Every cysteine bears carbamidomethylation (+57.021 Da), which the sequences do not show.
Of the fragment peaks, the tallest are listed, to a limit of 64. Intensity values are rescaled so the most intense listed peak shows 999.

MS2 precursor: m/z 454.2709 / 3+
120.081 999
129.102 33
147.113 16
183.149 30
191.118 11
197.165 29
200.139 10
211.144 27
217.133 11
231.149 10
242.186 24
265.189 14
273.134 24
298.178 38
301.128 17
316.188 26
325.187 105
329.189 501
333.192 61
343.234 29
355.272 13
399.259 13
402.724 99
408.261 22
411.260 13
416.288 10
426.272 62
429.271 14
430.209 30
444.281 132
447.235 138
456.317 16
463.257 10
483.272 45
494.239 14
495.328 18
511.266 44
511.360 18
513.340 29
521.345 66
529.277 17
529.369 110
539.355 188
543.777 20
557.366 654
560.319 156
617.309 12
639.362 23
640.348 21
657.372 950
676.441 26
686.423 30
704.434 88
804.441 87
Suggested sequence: KLTTIFPLNWK
Reliability: 0.99
Modified residues: none; Matched intensity: 92%; Backbone bonds with an ion: 9 of 10
Peak labels: y1 +K = 147.113, y2 +W = 333.192, y3 +N = 447.235, y4 +L = 560.319, y5 +P = 657.372, y5++ = 329.189, y6 +F = 804.441, y6++ = 402.724, b2 +KL = 242.186, b3 +T = 343.234, b4 +T = 444.281, b5 +I = 557.366, b6 +F = 704.434, y1-H2O = 129.102, y3-NH3 = 430.209, y5-NH3 = 640.348, b4-H2O = 426.272, b5-H2O = 539.355, b6-H2O = 686.423, a4 = 416.288, a5 = 529.369, a6 = 676.441, int. PL-CO = 183.149, int. PL = 211.144, int. NW-CO = 273.134, int. LTT-H2O = 298.178, int. NW = 301.128, int. LTT = 316.188, int. PLN = 325.187, int. LTTI = 429.271, int. TTIF = 463.257, int. PLNW = 511.266, imm. F = 120.081

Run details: Experimental condition: run type: standard. Ions fragmented via HCD. The peptides are synthetic standards.